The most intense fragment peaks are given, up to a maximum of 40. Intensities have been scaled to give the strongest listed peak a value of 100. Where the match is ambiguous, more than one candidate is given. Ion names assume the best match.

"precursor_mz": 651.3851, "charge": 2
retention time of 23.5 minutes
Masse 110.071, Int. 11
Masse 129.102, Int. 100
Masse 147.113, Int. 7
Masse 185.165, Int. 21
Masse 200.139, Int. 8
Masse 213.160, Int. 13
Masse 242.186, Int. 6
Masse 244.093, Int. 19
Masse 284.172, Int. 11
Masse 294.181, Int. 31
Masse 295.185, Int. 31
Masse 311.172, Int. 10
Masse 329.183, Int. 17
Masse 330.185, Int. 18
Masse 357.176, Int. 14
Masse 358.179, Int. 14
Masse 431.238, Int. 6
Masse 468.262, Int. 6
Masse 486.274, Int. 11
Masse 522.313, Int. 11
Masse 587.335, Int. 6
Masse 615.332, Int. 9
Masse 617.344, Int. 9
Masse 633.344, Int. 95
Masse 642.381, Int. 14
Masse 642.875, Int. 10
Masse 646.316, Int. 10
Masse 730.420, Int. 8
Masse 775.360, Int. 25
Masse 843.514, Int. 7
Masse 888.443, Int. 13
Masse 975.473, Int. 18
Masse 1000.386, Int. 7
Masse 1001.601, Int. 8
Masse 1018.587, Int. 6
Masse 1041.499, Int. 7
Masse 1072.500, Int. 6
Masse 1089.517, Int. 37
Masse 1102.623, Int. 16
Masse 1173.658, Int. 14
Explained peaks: 147.113 -> y1 +K; 284.172 -> y2 +H; 431.238 -> y3 +F; 617.344 -> y5 +SV; 730.420 -> y6 +I; 843.514 -> y7 +L; 1102.623 -> y10 +TSA; 1173.658 -> y11 +A; 587.335 -> y11++; 200.139 -> b2 +KA; 1018.587 -> b10; 129.102 -> y1-H2O; 642.381 -> p-H2O++; 642.875 -> p-NH3++; 110.071 -> imm H
Peptide candidates:
* KATSALISVFHK - 99%
Modified residues: none
Chemical formula: C60H100N16O16
Theoretical neutral mass: 1300.7503 Da
Intensity explained: 34%
Bond coverage: 8 of 11
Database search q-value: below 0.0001
Protein's organism: Cellulophaga lytica
Further peaks fit a co-eluting peptide: VLNSLENDEIR, charge 2, m/z 651.34; its peaks: 213.160 -> b2; 646.316 -> y5; 775.360 -> y6; 888.443 -> y7; 975.473 -> y8; 1089.517 -> y9

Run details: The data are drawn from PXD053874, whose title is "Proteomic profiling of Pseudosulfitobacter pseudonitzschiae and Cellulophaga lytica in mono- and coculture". Organisms in this study: Cellulophaga lytica and Pseudosulfitobacter pseudonitzschiae. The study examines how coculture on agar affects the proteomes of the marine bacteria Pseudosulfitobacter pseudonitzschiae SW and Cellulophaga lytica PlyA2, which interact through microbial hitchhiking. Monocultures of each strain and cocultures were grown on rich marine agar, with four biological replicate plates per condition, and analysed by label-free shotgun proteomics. Sample details: material: cells from agar colonies; medium: RMAR agar (1.2% agar). Proteins were subjected to digestion with trypsin. The instrument was Orbitrap Exploris 480, and the fragmentation method was HCD.